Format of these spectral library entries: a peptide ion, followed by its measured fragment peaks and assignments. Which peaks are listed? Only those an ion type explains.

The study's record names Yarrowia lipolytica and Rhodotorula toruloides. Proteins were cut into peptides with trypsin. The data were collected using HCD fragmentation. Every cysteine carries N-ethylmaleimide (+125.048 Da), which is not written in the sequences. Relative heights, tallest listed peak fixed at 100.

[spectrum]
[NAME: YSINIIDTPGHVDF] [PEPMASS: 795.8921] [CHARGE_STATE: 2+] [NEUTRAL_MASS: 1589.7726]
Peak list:
  [110.0705,4] = imm H
  [120.0800,4] = imm F
  [136.0745,18] = imm Y
  [200.1384,15] = int. IN-28
  [223.1064,11] = a2
  [228.1331,27] = int. IN
  [233.0927,5] = b2-18
  [251.1018,22] = b2
  [292.1394,4] = int. PGH
  [315.1642,11] = int. SIN
  [341.2174,10] = int. INI
  [346.1755,22] = b3-18
  [391.2063,12] = int. PGHV
  [428.2505,7] = int. SINI
  [450.2370,5] = a4
  [460.2180,11] = b4-18
  [461.2019,8] = b4-17
  [478.2288,24] = b4
  [506.2363,9] = int. PGHVD
  [517.2397,11] = y4
  [563.3201,15] = a5
  [573.3010,7] = b5-18
  [574.2804,13] = b5-17
  [591.3121,26] = b5
  [653.3051,3] = y6-18
  [671.3145,72] = y6
  [772.3611,33] = y7
  [869.3782,11] = y8-18
  [887.3897,43] = y8
  [982.4587,10] = y9-18
  [1000.4725,100] = y9
  [1113.5541,24] = y10
  [1209.5890,4] = y11-18
  [1227.6024,43] = y11
  [1340.6786,8] = y12
Conf.: almost certain, 99%

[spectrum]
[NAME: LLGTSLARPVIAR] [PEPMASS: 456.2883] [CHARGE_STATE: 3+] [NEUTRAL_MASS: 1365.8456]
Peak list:
  [175.1177,2] = y1
  [199.1792,16] = a2
  [227.1740,4] = b2
  [448.2925,1] = y8^2
  [491.8105,4] = y9^2
  [542.3339,4] = y10^2
  [555.3607,3] = y5
  [561.8397,5] = y11-18^2
  [570.8447,100] = y11^2
  [618.3809,3] = y12-18^2
  [627.3868,28] = y12^2
  [765.4720,2] = y7-17
Conf.: almost certain, 99%

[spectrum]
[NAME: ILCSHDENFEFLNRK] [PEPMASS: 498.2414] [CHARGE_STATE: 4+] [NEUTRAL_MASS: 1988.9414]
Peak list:
  [120.0798,57] = imm F
  [199.1796,27] = a2
  [339.2070,15] = y5^2
  [417.2558,27] = y3
  [512.5751,12] = y12^3
  [530.3401,22] = y4
  [588.5980,89] = y13^3
  [626.2930,100] = y14^3
  [656.3247,13] = y10^2
  [677.4078,59] = y5
  [724.8465,14] = y11^2
  [768.3632,26] = y12^2
  [806.4510,21] = y6
  [882.3973,21] = y13^2
Conf.: almost certain, 99%